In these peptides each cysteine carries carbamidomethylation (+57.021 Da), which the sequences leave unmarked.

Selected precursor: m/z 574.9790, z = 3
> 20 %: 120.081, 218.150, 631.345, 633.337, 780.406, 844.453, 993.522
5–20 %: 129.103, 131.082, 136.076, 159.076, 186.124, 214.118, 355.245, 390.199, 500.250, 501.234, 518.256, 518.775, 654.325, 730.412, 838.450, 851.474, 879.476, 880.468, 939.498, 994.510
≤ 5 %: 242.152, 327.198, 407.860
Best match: RVVYDFVNVIQGDAK
Estimated confidence: 99%
Mods: none
Monoisotopic mass: 1721.9101 Da
Precursor error: +3.0 ppm
Explained intensity: 87%
Order taken from the database: R1-V3, Y4-D5, G12-D13, A14-K15
Peaks accounted for:
120.081: imm. F
129.103: y1-H2O
136.076: imm. Y
186.124: internal-VN-CO
214.118: internal-VN
218.150: y2
242.152: internal-IQ
355.245: b3
390.199: y4
500.250: y5-H2O
501.234: y5-NH3
518.256: y5
631.345: y6
633.337: b5
730.412: y7
780.406: b6
844.453: y8
851.474: a7
879.476: b7
993.522: b8

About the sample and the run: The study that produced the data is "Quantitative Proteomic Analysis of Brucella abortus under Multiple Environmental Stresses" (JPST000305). organism=Brucella abortus. Brucella abortus was exposed for 3 h to seven single stresses (serum, nutrient starvation, acid/heat/salt/osmotic, peroxide/nitric oxide, oxygen deficiency, iron limitation, polymyxin B) and a combined multi-stress, then compared with a control grown in tryptic soy broth. Label-free proteomics quantified the proteome changes, with two biological and two technical replicates per condition. The peptides result from digestion with trypsin. Instrument of acquisition: Q Exactive.